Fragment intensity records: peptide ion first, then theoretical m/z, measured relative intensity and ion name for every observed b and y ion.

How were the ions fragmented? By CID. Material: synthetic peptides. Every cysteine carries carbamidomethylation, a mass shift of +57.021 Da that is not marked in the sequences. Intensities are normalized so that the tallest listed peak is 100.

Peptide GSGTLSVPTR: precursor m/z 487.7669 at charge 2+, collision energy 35
-----
145.061	1 <b2>
175.119	1 <y1>
202.082	1 <b3>
276.167	2 <y2>
280.164	1 <y5++>
303.130	15 <b4>
336.706	1 <y6++>
373.219	99 <y3>
387.229	2 <y7++>
416.214	50 <b5>
459.256	1 <y9++>
472.288	38 <y4>
503.246	10 <b6>
559.320	100 <y5>
602.314	33 <b7>
672.404	36 <y6>
699.367	1 <b8>
773.452	3 <y7>
800.415	1 <b9>
830.473	4 <y8>
-----

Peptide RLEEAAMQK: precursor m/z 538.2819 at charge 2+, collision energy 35
-----
239.128	8 <y4++>
270.192	3 <b2>
275.171	8 <y2>
300.161	1 <b5++>
335.680	5 <b6++>
339.168	1 <y6++>
399.235	9 <b3>
401.200	3 <b7++>
403.689	1 <y7++>
406.212	13 <y3>
460.231	1 <y8++>
465.229	1 <b8++>
477.249	6 <y4>
528.278	26 <b4>
548.286	13 <y5>
599.315	17 <b5>
670.352	87 <b6>
677.329	10 <y6>
801.392	100 <b7>
806.371	3 <y7>
919.455	6 <y8>
929.451	72 <b8>
-----

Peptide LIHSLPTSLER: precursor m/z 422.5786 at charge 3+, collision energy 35
-----
175.119	1 <y1>
209.126	1 <y3++>
226.137	1 <b4++>
227.175	4 <b2>
252.642	2 <y4++>
282.679	1 <b5++>
303.166	1 <y5++>
304.162	7 <y2>
331.205	2 <b6++>
351.693	8 <y6++>
364.234	3 <b3>
381.729	5 <b7++>
408.235	1 <y7++>
417.246	100 <y3>
425.245	1 <b8++>
451.266	1 <b4>
481.787	3 <b9++>
504.278	8 <y4>
520.280	1 <y9++>
546.308	4 <b10++>
564.350	5 <b5>
576.822	1 <y10++>
605.325	2 <y5>
661.403	1 <b6>
702.378	1 <y6>
762.451	1 <b7>
815.462	1 <y7>
849.483	1 <b8>
962.567	1 <b9>
-----

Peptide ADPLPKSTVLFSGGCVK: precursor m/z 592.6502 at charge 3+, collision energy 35
-----
187.071	6 <b2>
232.120	1 <y4++>
246.181	1 <y2>
284.124	5 <b3>
304.147	3 <y6++>
355.198	3 <b7++>
377.681	32 <y7++>
397.208	38 <b4>
406.212	4 <y3>
434.223	21 <y8++>
455.256	18 <b9++>
463.233	39 <y4>
494.261	8 <b5>
511.798	80 <b10++>
520.255	100 <y5>
534.281	19 <y10++>
607.287	86 <y6>
622.356	5 <b6>
628.848	92 <b12++>
657.359	38 <b13++>
690.371	21 <y13++>
709.388	6 <b7>
746.913	6 <y14++>
754.355	68 <y7>
765.885	17 <b15++>
795.440	96 <y15++>
810.436	6 <b8>
815.419	42 <b16++>
852.953	4 <y16++>
867.439	8 <y8>
909.504	32 <b9>
966.508	1 <y9>
1022.588	19 <b10>
1067.555	1 <y10>
1169.656	1 <b11>
1256.688	1 <b12>
-----

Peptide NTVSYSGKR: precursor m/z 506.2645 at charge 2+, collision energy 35
-----
175.119	3 <y1>
216.098	21 <b2>
224.137	1 <y4++>
303.214	2 <y2>
305.669	1 <y5++>
315.166	10 <b3>
349.185	3 <y6++>
360.235	6 <y3>
398.719	33 <y7++>
402.198	5 <b4>
419.209	1 <b8++>
447.267	14 <y4>
449.243	13 <y8++>
565.262	1 <b5>
610.331	22 <y5>
652.294	1 <b6>
697.363	100 <y6>
709.315	1 <b7>
796.431	46 <y7>
837.410	2 <b8>
897.479	1 <y8>
-----